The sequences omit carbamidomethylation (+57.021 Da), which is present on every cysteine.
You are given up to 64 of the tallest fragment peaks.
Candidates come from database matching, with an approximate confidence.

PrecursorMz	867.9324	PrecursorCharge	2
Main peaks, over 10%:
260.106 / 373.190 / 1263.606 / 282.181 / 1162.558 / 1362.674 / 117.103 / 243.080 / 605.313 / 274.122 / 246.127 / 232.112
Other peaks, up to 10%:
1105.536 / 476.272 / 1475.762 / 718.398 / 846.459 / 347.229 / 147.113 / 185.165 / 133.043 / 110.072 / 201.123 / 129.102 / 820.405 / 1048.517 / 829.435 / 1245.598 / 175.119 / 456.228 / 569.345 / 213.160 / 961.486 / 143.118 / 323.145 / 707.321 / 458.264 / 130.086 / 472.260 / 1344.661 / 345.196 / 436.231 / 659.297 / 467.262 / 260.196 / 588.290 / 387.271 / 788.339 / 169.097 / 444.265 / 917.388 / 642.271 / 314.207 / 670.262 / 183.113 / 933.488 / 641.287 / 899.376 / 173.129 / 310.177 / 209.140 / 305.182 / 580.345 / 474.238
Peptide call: VCIVTGGSDQLEESLK [0.99]
Mods: only the fixed ones; Calculated monoisotopic mass: 1733.8506 Da; Error: -0.2 ppm; Measured neutral mass: 1733.850 Da; Order not shown by the fragments: V1-C2
Peak identities: 129.102 y1-18; 130.086 y1-17; 133.043 imm(C(cam)); 147.113 y1; 173.129 int. VT-28; 183.113 int. VT-18; 185.165 int. IV-28; 201.123 int. VT; 213.160 int. IV; 232.112 a2; 246.127 int. CI-28; 260.106 b2; 260.196 y2; 274.122 int. CI; 314.207 int. IVT; 345.196 a3; 347.229 y3; 373.190 b3; 444.265 a4; 458.264 y4-18; 472.260 b4; 474.238 int. CIVT; 476.272 y4; 588.290 y5-17; 605.313 y5; 718.398 y6; 829.435 y7-17; 846.459 y7; 961.486 y8; 1048.517 y9; 1105.536 y10; 1162.558 y11; 1245.598 y12-18; 1263.606 y12; 1344.661 y13-18; 1362.674 y13; 1475.762 y14

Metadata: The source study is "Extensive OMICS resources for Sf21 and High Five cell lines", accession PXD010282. The study covers Spodoptera frugiperda and Trichoplusia ni. Sample details: strain: Sf21; material: cells; extract: tryptic peptides, high pH reversed-phase prefractionated; method: MaxQuant Andromeda peak list, HCD FTMS. Proteolysis was carried out with trypsin. Fragments with a clear isotope pattern were recalculated as singly charged ions.